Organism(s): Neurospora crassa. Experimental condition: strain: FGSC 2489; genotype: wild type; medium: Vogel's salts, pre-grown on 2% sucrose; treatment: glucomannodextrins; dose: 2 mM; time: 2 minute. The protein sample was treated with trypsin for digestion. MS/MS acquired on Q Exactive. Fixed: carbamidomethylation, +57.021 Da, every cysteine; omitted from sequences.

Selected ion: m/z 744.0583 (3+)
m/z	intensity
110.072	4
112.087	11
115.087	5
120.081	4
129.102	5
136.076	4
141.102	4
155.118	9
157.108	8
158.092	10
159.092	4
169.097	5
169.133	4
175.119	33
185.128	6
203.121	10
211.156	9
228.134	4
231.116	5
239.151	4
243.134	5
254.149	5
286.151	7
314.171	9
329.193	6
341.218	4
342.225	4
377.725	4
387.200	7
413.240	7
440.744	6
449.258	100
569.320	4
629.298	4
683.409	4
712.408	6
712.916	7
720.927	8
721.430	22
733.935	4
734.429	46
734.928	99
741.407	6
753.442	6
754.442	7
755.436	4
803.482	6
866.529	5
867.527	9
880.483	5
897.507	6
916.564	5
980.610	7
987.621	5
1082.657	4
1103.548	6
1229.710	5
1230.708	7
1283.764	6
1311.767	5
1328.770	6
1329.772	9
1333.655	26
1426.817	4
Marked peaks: y1 (175.119), y3 (329.193), y8 (897.507), y8^2 (449.258), b2 (231.116), b12 (1333.655), y1-H2O (157.108), y1-NH3 (158.092), y8-NH3 (880.483), y8-NH3^2 (440.744), a2 (203.121), internal PALMR (569.320), R-NH3 immonium (112.087), F immonium (120.081)
Candidates:
#1 VMFATNRPSTLDPALMRPGR [low, 60%]
Neutral mass: 2229.153 Da